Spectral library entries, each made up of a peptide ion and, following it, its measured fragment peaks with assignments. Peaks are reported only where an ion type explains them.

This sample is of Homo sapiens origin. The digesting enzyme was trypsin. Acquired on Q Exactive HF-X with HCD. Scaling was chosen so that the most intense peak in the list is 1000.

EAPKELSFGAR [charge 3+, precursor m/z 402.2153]
84.045;124 E-H2O immonium
84.081;262 K-NH3 immonium
86.097;905 L/I immonium
102.055;270 a1
120.081;1000 F immonium
158.092;78 y1-NH3
173.091;164 a2
175.118;275 y1
183.075;69 b2-H2O
286.150;59 y3-NH3
303.177;442 y3
371.228;91 int(KEL)
450.239;316 y4
502.775;65 y9²⁺
519.259;61 y5-H2O
537.272;210 y5
650.352;77 y6
779.397;63 y7
Reliability: 99%